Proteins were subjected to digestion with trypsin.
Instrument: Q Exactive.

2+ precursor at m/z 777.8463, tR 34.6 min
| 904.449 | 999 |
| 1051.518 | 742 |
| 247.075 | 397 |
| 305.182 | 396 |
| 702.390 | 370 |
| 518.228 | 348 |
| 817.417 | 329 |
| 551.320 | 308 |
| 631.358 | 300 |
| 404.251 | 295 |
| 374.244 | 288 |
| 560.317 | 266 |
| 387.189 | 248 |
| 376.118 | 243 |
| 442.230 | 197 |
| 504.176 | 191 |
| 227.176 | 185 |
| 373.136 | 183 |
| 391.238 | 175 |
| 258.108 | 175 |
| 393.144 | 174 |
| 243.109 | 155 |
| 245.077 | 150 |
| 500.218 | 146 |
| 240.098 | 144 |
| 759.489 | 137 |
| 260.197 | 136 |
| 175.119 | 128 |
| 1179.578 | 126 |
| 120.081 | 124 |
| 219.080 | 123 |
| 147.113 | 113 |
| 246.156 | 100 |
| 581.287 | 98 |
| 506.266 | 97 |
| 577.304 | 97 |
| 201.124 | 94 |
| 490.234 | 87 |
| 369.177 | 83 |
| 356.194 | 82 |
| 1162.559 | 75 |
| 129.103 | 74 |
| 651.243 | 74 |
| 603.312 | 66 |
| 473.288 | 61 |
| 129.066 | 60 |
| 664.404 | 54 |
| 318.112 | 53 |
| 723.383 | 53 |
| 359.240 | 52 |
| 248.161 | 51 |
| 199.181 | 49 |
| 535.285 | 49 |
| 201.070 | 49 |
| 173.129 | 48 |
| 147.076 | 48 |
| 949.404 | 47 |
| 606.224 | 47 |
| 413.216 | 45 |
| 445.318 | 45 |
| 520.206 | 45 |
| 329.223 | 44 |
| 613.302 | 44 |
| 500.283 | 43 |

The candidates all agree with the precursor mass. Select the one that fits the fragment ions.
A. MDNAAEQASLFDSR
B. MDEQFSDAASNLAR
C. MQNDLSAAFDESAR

(B)
Matching the b and y ions to the spectrum gives 2 for A, 15 for B and 2 for C.

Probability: 99%
Interpreted peaks:
  175.119 y1
  246.156 y2
  359.240 y3
  473.288 y4
  560.317 y5
  631.358 y6
  702.390 y7
  817.417 y8
  904.449 y9
  1051.518 y10
  1179.578 y11
  247.075 b2
  376.118 b3
  504.176 b4
  651.243 b5
  1162.559 y11-NH3
  581.287 y11-H2O^2+
  219.080 a2
  240.098 int. EQ-H2O
  245.077 int. DE
  258.108 int. EQ
  373.136 int. DEQ
  520.206 int. DEQF
  120.081 imm F